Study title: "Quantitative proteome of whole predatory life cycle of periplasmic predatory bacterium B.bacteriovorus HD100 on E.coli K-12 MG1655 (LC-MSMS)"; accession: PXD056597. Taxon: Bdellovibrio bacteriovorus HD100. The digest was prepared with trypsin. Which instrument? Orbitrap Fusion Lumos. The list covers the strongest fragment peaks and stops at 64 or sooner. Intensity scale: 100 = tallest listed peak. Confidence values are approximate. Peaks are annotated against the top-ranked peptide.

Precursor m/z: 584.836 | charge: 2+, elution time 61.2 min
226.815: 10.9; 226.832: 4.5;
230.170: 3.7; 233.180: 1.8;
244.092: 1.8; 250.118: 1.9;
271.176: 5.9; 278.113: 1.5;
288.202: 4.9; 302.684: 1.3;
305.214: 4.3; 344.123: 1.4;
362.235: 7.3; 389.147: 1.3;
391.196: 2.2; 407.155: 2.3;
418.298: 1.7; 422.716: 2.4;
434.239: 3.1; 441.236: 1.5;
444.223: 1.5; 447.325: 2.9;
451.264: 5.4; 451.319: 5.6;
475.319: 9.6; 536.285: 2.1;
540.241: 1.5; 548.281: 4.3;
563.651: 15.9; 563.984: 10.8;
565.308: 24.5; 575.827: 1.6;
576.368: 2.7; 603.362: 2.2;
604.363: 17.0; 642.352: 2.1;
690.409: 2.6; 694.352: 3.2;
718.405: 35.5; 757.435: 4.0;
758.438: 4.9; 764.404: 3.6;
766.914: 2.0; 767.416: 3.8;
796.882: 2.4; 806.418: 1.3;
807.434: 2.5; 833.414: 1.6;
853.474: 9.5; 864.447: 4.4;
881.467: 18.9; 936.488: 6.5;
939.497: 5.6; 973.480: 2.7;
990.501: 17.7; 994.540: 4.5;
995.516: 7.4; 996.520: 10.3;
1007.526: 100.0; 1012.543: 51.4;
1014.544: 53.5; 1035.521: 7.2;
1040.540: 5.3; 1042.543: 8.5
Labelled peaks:
288.20,y2 +LR
451.26,y3 +Y
565.31,y4 +N
694.35,y5 +E
807.43,y6 +I
362.24,b1 +(tmtpro)-G
475.32,b2 +I
604.36,b3 +E
718.41,b4 +N
881.47,b5 +Y
271.18,y2-NH3
434.24,y3-NH3
548.28,y4-NH3
864.45,b5-NH3
447.33,a2
576.37,a3
690.41,a4
853.47,a5
575.83,parent-H2O²⁺
389.15,internal ENY-H2O
391.20,internal NYL
407.16,internal ENY
305.21,whole tag
Peptide call: (tmtpro)-GIENYLR
Conf.: 0.99
Modifications: a TMTpro tag on the N-terminus
Chemical formula: C46[13C]7H86N12[15N]2O15
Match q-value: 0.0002
Source protein: PNPLA domain-containing protein (Bd3882, Q6MGP2)
Protein positions: 157-163
Order not fixed by the main ion series: L6-R7